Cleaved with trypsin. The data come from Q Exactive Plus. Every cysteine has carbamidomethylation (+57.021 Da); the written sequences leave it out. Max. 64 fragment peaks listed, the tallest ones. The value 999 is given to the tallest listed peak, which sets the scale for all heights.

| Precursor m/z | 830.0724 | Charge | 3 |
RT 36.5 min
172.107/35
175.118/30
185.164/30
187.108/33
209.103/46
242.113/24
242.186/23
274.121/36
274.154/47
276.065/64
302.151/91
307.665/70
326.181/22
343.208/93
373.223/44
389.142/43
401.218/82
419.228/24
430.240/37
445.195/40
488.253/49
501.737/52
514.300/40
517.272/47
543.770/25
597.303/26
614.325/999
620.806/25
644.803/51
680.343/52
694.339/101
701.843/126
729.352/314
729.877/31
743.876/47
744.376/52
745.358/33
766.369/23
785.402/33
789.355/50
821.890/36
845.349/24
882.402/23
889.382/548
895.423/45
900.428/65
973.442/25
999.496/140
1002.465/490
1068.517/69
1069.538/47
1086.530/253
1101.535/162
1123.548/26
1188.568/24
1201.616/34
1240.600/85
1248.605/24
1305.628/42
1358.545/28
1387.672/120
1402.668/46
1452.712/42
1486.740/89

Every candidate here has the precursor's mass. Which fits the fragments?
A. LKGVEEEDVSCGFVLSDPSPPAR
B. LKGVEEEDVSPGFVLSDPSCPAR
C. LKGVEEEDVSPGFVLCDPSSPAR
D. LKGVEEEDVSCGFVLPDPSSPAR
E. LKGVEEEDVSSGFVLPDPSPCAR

Final answer: C, LKGVEEEDVSPGFVLCDPSSPAR. Ion matches (b and y): 12 for A, 25 for B, 30 for C, 17 for D and 10 for E.

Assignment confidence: 99%
What each peak is: 175.118 (y1 +R), 343.208 (y3 +PA), 172.107 (y3++), 430.240 (y4 +S), 517.272 (y5 +S), 614.325 (y6 +P), 307.665 (y6++), 729.352 (y7 +D), 889.382 (y8 +C), 445.195 (y8++), 1002.465 (y9 +L), 501.737 (y9++), 1101.535 (y10 +V), 1248.605 (y11 +F), 1305.628 (y12 +G), 1402.668 (y13 +P), 701.843 (y13++), 745.358 (y14++ +S), 242.186 (b2 +LK), 785.402 (b7), 900.428 (b8 +D), 999.496 (b9 +V), 1086.530 (b10 +S), 543.770 (b10++), 1240.600 (b12 +PG), 620.806 (b12++), 1387.672 (b13 +F), 694.339 (b13++), 1486.740 (b14 +V), 743.876 (b14++), 326.181 (y3-NH3), 597.303 (y6-NH3), 644.803 (y12-NH3++), 1068.517 (b10-H2O), 187.108 (int. VS), 242.113 (int. SPG), 274.121 (int. LC), 276.065 (int. CD), 302.151 (int. PGF), 401.218 (int. PGFV), 514.300 (int. PGFVL), 744.376 (b14++ 13C)